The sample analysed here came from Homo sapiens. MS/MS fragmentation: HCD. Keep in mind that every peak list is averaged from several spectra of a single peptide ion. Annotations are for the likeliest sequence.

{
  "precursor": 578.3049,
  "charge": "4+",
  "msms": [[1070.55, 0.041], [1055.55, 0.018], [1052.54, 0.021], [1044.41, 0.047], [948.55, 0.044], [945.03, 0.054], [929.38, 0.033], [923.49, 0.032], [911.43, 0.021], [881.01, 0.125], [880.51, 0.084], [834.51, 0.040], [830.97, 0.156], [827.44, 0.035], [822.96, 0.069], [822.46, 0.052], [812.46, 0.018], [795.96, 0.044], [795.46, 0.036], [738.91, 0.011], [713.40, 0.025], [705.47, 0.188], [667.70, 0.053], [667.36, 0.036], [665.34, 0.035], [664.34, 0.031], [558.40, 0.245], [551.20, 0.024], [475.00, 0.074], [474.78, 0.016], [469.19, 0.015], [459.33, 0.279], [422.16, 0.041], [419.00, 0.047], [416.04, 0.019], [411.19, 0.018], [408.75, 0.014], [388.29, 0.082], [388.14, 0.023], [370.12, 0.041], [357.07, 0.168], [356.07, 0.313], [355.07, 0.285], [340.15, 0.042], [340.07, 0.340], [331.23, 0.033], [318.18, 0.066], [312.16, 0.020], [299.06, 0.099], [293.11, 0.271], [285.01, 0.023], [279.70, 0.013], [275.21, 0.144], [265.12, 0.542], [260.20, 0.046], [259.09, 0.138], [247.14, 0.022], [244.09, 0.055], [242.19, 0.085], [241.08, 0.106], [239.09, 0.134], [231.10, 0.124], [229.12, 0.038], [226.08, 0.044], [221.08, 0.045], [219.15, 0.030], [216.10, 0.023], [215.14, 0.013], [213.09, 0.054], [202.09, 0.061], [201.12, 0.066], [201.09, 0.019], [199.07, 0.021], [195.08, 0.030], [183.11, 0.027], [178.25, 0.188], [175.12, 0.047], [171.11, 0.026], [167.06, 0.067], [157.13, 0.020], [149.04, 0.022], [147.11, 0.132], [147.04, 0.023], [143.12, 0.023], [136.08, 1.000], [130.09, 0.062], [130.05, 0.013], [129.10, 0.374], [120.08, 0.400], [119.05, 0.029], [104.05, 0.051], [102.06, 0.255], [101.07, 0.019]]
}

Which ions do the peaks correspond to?
147.11 -> y1 | 275.21 -> y2 | 388.29 -> y3 | 459.33 -> y4 | 558.40 -> y5 | 279.70 -> y5^2 | 705.47 -> y6 | 834.51 -> y7 | 948.55 -> y8 | 474.78 -> y8^2 | 738.91 -> y13^2 | 795.46 -> y14^2 | 830.97 -> y15^2 | 880.51 -> y16^2 | 945.03 -> y17^2 | 293.11 -> b2 | 422.16 -> b3 | 551.20 -> b4 | 129.10 -> y1-H2O | 130.09 -> y1-NH3 | 408.75 -> y7-H2O^2 | 822.46 -> y15-NH3^2 | 265.12 -> a2 | 143.12 -> int VA-CO | 171.11 -> int VA | 201.09 -> int AE | 201.12 -> int EV-CO | 216.10 -> int EN-CO | 219.15 -> int FV-CO | 226.08 -> int EN-H2O | 229.12 -> int EV | 231.10 -> int EE-CO | 241.08 -> int EE-H2O | 242.19 -> int LK | 244.09 -> int EN | 247.14 -> int FV | 259.09 -> int EE | 318.18 -> int FVA | 370.12 -> int EEE-H2O | 388.14 -> int EEE | 102.06 -> immonium E | 120.08 -> immonium F | 136.08 -> immonium Y | 795.96 -> y14^2 iso1 | 822.96 -> y15-NH3^2 iso1 | 881.01 -> y16^2 iso1

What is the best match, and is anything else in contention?
YEEEVALRATAENEFVALKK [0.99]